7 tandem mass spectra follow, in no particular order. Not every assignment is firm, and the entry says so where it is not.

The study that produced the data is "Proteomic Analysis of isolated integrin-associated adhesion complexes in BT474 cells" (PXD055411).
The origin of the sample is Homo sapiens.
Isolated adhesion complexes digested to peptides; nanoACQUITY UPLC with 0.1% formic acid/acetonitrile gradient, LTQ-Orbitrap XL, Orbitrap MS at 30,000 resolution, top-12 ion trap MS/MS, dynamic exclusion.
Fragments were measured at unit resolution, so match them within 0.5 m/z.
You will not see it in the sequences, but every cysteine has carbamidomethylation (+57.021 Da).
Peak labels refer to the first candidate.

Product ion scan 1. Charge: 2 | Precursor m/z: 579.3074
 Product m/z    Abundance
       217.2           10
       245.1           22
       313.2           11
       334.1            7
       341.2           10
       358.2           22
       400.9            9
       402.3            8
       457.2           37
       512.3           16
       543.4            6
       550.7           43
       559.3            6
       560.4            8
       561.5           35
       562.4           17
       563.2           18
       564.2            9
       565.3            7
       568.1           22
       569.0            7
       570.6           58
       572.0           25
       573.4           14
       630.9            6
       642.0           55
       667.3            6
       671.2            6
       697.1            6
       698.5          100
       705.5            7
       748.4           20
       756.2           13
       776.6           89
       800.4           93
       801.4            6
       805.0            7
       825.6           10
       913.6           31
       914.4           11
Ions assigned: no assignments
Top candidate: unassigned
Measured neutral mass: 1156.600 Da

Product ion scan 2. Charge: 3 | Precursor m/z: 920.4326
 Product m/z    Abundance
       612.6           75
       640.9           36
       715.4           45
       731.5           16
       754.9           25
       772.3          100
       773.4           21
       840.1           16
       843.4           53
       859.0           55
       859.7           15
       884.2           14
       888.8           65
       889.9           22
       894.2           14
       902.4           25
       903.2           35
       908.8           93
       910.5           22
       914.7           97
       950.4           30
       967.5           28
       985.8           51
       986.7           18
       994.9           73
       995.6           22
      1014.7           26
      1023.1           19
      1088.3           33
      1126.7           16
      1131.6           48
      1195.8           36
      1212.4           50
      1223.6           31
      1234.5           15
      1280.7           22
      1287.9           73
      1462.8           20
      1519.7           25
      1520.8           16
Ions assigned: no assignments
Top candidate: not identified
Measured neutral mass: 2758.276 Da

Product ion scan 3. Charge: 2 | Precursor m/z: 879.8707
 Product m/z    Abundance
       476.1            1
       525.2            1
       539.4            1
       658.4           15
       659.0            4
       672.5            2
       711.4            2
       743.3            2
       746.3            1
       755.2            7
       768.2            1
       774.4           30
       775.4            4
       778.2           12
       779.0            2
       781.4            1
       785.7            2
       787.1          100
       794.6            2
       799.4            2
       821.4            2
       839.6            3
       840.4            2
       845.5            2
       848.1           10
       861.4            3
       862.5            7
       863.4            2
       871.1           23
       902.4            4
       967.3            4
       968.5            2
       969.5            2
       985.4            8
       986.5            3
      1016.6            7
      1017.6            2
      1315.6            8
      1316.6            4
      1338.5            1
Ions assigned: no assignments
Top candidate: unknown
Measured neutral mass: 1757.727 Da

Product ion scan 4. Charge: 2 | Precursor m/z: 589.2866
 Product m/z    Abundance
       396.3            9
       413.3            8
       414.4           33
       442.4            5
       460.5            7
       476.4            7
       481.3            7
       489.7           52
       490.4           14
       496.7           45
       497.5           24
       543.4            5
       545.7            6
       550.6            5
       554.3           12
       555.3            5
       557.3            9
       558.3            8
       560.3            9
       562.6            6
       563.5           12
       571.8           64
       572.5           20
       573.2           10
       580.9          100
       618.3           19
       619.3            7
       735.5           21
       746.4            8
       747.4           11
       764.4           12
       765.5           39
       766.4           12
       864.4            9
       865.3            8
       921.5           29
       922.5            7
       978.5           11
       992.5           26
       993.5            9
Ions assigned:
m/z 396.3: y(4)-H2O or b(5)-NH3
m/z 413.3: b(5)
m/z 414.4: y(4)
m/z 496.7: y(10) 2+
m/z 560.3: b(6)
m/z 618.3: y(6)
m/z 619.3: y(6) isotope
m/z 746.4: b(8)-H2O
m/z 747.4: b(8)-NH3 or y(7)-H2O
m/z 764.4: b(8)
m/z 765.5: y(7)
m/z 766.4: y(7) isotope
m/z 864.4: y(8)
m/z 921.5: y(9)
m/z 922.5: y(9) isotope
m/z 992.5: y(10)
m/z 993.5: y(10) isotope
Top candidate: GQAGVM(+15.99)GFPGPK(+15.99), secure, 99%
Matched intensity: 41%
Organism: Homo sapiens
Measured neutral mass: 1176.559 Da

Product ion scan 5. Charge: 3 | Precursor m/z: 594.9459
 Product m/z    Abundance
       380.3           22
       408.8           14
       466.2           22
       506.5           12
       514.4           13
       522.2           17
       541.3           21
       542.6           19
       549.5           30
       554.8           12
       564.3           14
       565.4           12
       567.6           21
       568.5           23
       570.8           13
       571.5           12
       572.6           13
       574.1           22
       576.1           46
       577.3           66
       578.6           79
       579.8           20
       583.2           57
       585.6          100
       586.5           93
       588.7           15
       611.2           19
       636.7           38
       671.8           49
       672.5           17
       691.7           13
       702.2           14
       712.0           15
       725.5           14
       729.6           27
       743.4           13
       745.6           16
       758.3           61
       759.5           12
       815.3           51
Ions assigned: no assignments
Top candidate: unidentified
Measured neutral mass: 1781.816 Da

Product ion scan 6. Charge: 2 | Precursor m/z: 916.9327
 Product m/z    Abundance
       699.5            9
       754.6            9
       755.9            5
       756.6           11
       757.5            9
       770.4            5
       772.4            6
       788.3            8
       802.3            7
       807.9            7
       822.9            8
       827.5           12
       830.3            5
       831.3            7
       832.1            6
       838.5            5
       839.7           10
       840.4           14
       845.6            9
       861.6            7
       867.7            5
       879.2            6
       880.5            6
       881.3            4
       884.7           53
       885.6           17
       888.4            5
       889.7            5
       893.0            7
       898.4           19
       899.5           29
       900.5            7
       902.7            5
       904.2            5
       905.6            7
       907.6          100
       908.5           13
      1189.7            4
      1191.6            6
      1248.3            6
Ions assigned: no assignments
Top candidate: none found
Measured neutral mass: 1831.851 Da

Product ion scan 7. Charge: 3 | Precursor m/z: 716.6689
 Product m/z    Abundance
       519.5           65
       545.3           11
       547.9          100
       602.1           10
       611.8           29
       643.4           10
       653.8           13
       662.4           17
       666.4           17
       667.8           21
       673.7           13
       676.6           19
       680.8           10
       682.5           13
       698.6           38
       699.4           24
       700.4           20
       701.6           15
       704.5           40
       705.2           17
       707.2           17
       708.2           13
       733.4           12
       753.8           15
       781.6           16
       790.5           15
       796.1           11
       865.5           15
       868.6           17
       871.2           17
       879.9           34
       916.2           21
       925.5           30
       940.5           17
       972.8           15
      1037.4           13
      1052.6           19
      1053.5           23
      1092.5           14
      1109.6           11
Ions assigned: no assignments
Top candidate: unidentified
Measured neutral mass: 2146.985 Da